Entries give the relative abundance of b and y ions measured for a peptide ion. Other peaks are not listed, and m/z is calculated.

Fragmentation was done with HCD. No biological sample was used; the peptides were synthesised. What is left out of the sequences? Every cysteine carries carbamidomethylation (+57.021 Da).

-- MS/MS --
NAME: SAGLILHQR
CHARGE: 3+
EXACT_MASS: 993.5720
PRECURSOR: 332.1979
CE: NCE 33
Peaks
553.320=100 "y4+"
440.236=77 "y3+"
175.119=47 "y1+"
666.405=45 "y5+"
220.622=27 "y3++"
303.178=27 "y2+"
159.076=16 "b2+"
277.164=13 "y4++"
333.706=5 "y5++"
216.098=3 "b3+"
390.248=2 "y6++"
779.489=2 "y6+"
418.759=1 "y7++"
836.510=1 "y7+"

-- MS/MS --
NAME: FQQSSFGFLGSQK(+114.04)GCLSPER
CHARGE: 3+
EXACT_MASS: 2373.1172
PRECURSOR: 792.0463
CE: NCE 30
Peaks
818.383=100 "y7+"
276.134=91 "b2+"
401.214=62 "y3+"
488.246=57 "y4+"
1332.632=56 "y11+"
1060.520=38 "y8+"
723.362=32 "y12++"
825.407=29 "y14++"
666.820=24 "y11++"
601.330=23 "y5+"
942.457=21 "y16++"
985.973=21 "y17++"
761.361=20 "y6+"
898.941=20 "y15++"
175.119=19 "y1+"
1050.002=19 "y18++"
1042.499=18 "b9+"
1445.717=18 "y12+"
404.193=17 "b3+"
1188.579=17 "y9+"
1275.611=15 "y10+"
530.764=11 "y8++"
796.896=9 "y13++"
638.309=8 "y10++"
1649.806=7 "y14+"
782.347=6 "b7+"
1314.611=6 "b12+"
807.389=5 "b14++"
725.325=4 "b6+"
987.462=4 "b17++"
304.162=3 "y2+"

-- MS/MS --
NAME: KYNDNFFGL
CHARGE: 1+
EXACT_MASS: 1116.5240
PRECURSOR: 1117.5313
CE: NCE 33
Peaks
521.235=100 "b4+"
782.347=54 "b6+"
406.208=30 "b3+"
929.415=30 "b7+"
635.278=28 "b5+"
986.437=18 "b8+"
292.166=13 "b2+"

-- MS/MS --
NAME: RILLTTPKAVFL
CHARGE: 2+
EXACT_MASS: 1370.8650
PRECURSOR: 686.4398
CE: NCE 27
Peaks
497.824=100 "b9++"
547.358=96 "b10++"
698.456=81 "b6+"
279.170=28 "y2+"
620.892=27 "b11++"
597.408=21 "b5+"
496.361=17 "b4+"
923.604=13 "b8+"
674.424=9 "y6+"
994.641=9 "b9+"
1093.709=9 "b10+"
383.277=7 "b3+"
462.305=5 "b8++"
270.192=3 "b2+"
378.239=3 "y3+"
449.276=2 "y4+"
775.471=1 "y7+"

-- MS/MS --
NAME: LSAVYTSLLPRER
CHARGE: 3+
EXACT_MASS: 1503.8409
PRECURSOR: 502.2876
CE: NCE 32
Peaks
696.386=100 "y12++"
652.870=91 "y11++"
567.817=83 "y9++"
617.351=35 "y10++"
486.285=19 "y8++"
201.123=11 "b2+"
175.119=9 "y1+"
557.315=9 "y4+"
272.160=6 "b3+"
435.761=5 "y7++"
971.563=4 "y8+"
670.399=3 "y5+"
870.516=3 "y7+"
392.245=2 "y6++"
1134.627=2 "y9+"

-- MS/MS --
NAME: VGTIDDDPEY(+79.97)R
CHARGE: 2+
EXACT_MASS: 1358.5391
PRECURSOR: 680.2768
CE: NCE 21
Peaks
989.325=100 "y7+"
644.244=75 "y4+"
602.232=38 "y9++"
716.310=32 "b7+"
874.298=29 "y6+"
630.743=26 "y10++"
759.271=26 "y5+"
551.708=24 "y8++"
486.256=20 "b5+"
258.145=19 "b3+"
371.229=19 "b4+"
1102.409=18 "y8+"
175.119=15 "y1+"
601.283=13 "b6+"
418.149=12 "y2+"
942.405=6 "b9+"